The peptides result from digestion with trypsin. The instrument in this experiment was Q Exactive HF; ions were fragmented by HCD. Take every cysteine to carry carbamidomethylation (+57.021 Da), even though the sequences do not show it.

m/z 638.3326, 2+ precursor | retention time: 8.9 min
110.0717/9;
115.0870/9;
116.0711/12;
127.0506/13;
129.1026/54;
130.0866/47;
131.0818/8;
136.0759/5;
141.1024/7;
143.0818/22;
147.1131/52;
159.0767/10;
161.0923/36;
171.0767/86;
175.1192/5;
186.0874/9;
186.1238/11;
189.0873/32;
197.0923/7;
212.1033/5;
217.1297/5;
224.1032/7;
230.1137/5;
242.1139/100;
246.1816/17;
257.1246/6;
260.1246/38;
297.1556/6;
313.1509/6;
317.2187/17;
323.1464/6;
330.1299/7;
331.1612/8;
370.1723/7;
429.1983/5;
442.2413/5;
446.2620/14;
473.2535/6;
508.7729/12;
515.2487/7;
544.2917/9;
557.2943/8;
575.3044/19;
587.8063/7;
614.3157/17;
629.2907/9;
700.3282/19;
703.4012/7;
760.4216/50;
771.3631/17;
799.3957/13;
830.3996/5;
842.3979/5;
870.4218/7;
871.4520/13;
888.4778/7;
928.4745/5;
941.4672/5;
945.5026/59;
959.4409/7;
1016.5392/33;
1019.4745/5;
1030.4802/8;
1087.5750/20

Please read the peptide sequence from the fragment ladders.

The precursor is at m/z 638.3326, its charge is 2+, and its neutral mass is 1274.651 Da.

Stepping through the y ions from the C-terminus, beginning from water plus a proton (19.018):
y1 147.1131: +128.0953 = K
y2 246.1816: +99.0685 = V
y3 317.2187: +71.0371 = A
y4 446.2620: +129.0433 = E
y5 575.3044: +129.0424 = E
y6 703.4012: +128.0968 = K
y7 760.4216: +57.0204 = G
y8 888.4778: +128.0562 = Q
y9 945.5026: +57.0248 = G
y10 1016.5392: +71.0366 = A
y11 1087.5750: +71.0358 = A
The last y ion falls 188.08 short of MH+, which corresponds to maybe S + T; order not shown

Here is the b series, read from the N-terminus and starting from a proton (1.007):
b2 189.0873: +188.0800 = maybe G + M, or S + T; order not shown
b3 260.1246: +71.0373 = A
b4 331.1612: +71.0366 = A
b? 830.3996: +499.2384 = an unassigned stretch
b? 959.4409: +129.0413 = E
b? 1030.4802: +71.0393 = A
From the final b ion to the full peptide (MH+, water subtracted): 227.17 = maybe K + V; order not shown

So far the sequence reads (188.0800 Da)AAGQGKEEAVK, with masses in place of the unread parts.

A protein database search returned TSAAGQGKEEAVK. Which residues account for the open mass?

Gap 188.0800 -> TS (188.080)
Peptide mass: 1274.647 Da (calculated).

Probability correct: 0.99
Peak identities:
115.0870  int(AA-CO)
129.1026  y1-H2O+
130.0866  y1-NH3+
131.0818  int(SA-CO)
143.0818  int(AA)
147.1131  y1+
159.0767  int(SA)
161.0923  a2+
171.0767  b2-H2O+
186.0874  int(GQ)
186.1238  int(GK)
189.0873  b2+
212.1033  int(SAA-H2O)
230.1137  int(SAA)
242.1139  b3-H2O+
246.1816  y2+
257.1246  int(AGQ)
260.1246  b3+
313.1509  b4-H2O+
317.2187  y3+
330.1299  int(EEA)
331.1612  b4+
370.1723  b5-H2O+
429.1983  int(EEAV)
446.2620  y4+
473.2535  y9++
508.7729  y10++
544.2917  y11++
557.2943  y5-H2O+
575.3044  y5+
587.8063  y12++
703.4012  y6+
760.4216  y7+
830.3996  b9+
871.4520  y8-NH3+
888.4778  y8+
928.4745  y9-NH3+
945.5026  y9+
959.4409  b10+
1016.5392  y10+
1030.4802  b11+
1087.5750  y11+